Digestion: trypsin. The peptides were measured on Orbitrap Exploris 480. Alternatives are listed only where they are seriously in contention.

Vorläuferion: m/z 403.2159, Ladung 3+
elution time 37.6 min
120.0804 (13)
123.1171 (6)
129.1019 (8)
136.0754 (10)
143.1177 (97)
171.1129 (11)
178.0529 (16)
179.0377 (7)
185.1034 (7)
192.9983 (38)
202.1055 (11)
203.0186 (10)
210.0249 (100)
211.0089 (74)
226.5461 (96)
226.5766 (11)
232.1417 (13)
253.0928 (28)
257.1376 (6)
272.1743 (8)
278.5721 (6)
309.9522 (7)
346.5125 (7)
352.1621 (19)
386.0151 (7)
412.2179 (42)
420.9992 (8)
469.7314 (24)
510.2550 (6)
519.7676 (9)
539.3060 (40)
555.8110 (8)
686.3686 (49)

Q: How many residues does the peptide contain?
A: 11 amino acid residues.

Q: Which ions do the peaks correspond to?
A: 232.1417 y2 | 185.1034 y3++ | 539.3060 y5 | 686.3686 y6 | 412.2179 y7++ | 469.7314 y8++ | 346.5125 y9+++ | 171.1129 b2 | 510.2550 y9-H2O++ | 143.1177 a2 | 352.1621 VDH internal | 120.0804 Imm-F

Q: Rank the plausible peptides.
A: GIVDHFGLHGR (0.99)